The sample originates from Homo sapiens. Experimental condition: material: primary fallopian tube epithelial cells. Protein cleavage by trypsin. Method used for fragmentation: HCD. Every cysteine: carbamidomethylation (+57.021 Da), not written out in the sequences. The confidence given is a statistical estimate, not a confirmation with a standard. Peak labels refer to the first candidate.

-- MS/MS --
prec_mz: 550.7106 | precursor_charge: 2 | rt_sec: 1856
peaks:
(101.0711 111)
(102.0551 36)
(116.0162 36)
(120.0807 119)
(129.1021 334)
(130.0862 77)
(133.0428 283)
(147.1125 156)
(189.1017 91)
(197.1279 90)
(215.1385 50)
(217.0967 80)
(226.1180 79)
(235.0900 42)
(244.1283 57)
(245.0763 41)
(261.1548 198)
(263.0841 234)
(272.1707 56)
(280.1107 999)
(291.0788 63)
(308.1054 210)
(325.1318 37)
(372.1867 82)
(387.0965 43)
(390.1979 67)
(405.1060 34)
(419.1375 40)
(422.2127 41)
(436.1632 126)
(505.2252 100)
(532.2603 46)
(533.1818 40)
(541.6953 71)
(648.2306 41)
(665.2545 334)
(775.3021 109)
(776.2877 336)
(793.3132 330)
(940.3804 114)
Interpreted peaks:
mz,ion
101.0711,Q immonium
102.0551,E immonium
120.0807,F immonium
129.1021,y1-H2O
130.0862,y1-NH3
133.0428,a1
147.1125,y1
244.1283,y2-NH3
245.0763,internal DE
261.1548,y2
280.1107,a2
308.1054,b2
372.1867,y3-H2O
387.0965,internal CDE-H2O
390.1979,y3
405.1060,internal CDE
419.1375,b3-NH3
436.1632,b3
505.2252,y4
648.2306,y5-NH3
665.2545,y5
775.3021,y6-H2O
776.2877,y6-NH3
793.3132,y6
940.3804,y7
Possible sequences:
- CFQCDENK [0.99]
Mods: only the fixed ones; Formula: C43H65N13O17S2; Calculated mass: 1099.4063 Da; Cleavages seen: 7 of 7; Protein match: Integrin beta-8 (ITGB8, P26012); Position in protein: 491-498; Neutral mass: 1099.407 Da